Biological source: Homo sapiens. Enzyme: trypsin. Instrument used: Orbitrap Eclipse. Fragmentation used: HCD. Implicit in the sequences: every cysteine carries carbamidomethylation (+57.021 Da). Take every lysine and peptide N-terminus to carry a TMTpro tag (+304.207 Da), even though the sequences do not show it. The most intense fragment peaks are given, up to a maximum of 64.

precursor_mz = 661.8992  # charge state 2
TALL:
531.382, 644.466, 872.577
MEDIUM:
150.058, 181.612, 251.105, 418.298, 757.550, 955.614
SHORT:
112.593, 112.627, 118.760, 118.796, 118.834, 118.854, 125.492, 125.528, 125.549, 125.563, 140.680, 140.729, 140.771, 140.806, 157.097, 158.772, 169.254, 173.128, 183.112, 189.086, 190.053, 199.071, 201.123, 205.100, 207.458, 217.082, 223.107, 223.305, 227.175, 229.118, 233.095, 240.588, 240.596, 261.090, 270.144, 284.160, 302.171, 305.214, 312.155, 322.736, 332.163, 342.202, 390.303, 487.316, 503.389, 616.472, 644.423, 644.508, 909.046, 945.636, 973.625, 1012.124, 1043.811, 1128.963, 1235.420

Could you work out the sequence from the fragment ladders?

Precursor at m/z 661.8992 and 2+, hence neutral mass 1321.784 Da.

b-ion ladder, read starting at the N-terminus, from a single proton (1.007):
b1 418.298: +417.291 = L/I with the terminal +304.21
b2 531.382: +113.084 = L/I
b3 644.466: +113.084 = L/I
b4 757.550: +113.084 = L/I
b5 872.577: +115.027 = D
b6 973.625: +101.048 = T
MH+ minus water minus the last b ion: 331.16 = a stretch that the mass alone does not identify

Combined: LLLLDT<331.16>. These steps give only the mass of each gap. L = Leu or Ile.

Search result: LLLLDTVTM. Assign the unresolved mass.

The gap of 331.16 is VTM, calculated 331.157.
Total: 1321.785 Da calculated, 1321.784 Da from the precursor.

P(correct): 0.99
Ion assignments: 150.058: y1; 173.128: int. TV-CO; 183.112: int. TV-H2O; 189.086: int. DT-CO; 199.071: int. DT-H2O; 201.123: int. TV; 217.082: int. DT; 227.175: int. LL; 229.118: int. LD; 233.095: y2-H2O; 251.105: y2; 284.160: int. TVT-H2O; 302.171: int. TVT; 305.214: tag ion; 332.163: y3-H2O; 342.202: int. LLD; 390.303: a1; 418.298: b1; 503.389: a2; 531.382: b2; 616.472: a3; 644.466: b3; 757.550: b4; 872.577: b5; 945.636: a6; 955.614: b6-H2O; 973.625: b6